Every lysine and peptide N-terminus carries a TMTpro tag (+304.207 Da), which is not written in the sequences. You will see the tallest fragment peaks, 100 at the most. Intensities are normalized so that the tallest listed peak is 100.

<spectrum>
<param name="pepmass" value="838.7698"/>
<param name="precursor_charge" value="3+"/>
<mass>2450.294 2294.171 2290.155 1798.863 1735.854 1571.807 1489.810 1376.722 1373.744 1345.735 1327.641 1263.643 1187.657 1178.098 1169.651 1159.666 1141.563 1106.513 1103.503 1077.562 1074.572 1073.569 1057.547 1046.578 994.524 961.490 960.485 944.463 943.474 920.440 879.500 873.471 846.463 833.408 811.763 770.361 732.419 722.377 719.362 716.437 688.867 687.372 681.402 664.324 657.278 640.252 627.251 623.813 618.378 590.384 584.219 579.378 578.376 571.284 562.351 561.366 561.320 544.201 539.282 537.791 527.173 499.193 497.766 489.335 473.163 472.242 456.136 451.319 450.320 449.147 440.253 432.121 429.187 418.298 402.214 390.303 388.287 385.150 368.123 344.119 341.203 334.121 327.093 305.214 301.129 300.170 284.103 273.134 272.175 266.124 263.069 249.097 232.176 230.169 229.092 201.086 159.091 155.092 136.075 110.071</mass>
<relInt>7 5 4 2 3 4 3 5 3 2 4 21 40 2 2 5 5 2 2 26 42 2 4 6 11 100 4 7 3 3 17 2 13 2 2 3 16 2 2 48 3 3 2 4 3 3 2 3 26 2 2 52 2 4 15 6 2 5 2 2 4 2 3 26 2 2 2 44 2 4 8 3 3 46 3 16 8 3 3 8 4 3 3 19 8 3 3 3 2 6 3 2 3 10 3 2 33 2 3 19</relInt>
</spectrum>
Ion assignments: 451.319 (y1 +K), 579.378 (y2 +Q), 716.437 (y3 +H), 879.500 (y4 +Y), 440.253 (y4 2+), 994.524 (y5 +D), 497.766 (y5 2+), 1141.563 (y6 +M[Oxidation]), 571.284 (y6 2+), 1327.641 (y7 +W), 664.324 (y7 2+), 418.298 (b1 +I), 489.335 (b2 +A), 618.378 (b3 +E), 732.419 (b4 +N), 846.463 (b5 +N), 961.490 (b6 +D), 1074.572 (b7 +L), 1187.657 (b8 +L), 1373.744 (b9 +W), 1798.863 (b12 +M[Oxidation]DY), 561.366 (y2-H2O), 562.351 (y2-NH3), 1077.562 (y6-CH4SO), 539.282 (y6-CH4SO 2+), 1263.643 (y7-CH4SO), 1376.722 (y8-CH4SO), 1489.810 (y9-CH4SO), 943.474 (b6-H2O), 944.463 (b6-NH3), 1057.547 (b7-NH3), 1169.651 (b8-H2O), 1571.807 (b11-CH4SO), 390.303 (a1), 590.384 (a3), 1046.578 (a7), 1159.666 (a8), 1345.735 (a9), 201.086 (internal-AE), 229.092 (internal-NN), 263.069 (internal-M[Oxidation]D), 266.124 (internal-HQ), 272.175 (internal-LW-CO), 273.134 (internal-YH-CO), 300.170 (internal-LW), 301.129 (internal-YH), 334.121 (internal-WM[Oxidation]), 344.119 (internal-NND), 429.187 (internal-YHQ), 449.147 (internal-WM[Oxidation]D), 473.163 (internal-ENND), 110.071 (imm H), 136.075 (imm Y), 159.091 (imm W), 305.214 (tag ion)
Best candidate: IAENNDLLWM[Oxidation]DYHQK (very strong)
Modified residues: oxidation on M10
Calculated mass: 2513.2870 Da
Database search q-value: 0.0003
From protein: Myc box-dependent-interacting protein 1 (Bin1, O08539)
Protein's organism: Mus musculus

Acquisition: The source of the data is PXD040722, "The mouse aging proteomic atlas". The material is from Mus musculus. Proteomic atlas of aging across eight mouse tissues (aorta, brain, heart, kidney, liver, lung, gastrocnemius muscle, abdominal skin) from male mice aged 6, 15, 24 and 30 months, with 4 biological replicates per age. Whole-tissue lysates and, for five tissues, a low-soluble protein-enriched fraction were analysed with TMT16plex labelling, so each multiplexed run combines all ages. Recorded for this sample: strain: C57BL/6J; genotype: wild type; mixed in run: ages 6, 15, 24 and 30 months. Proteolytic enzyme: trypsin. Source instrument: Orbitrap Fusion Lumos.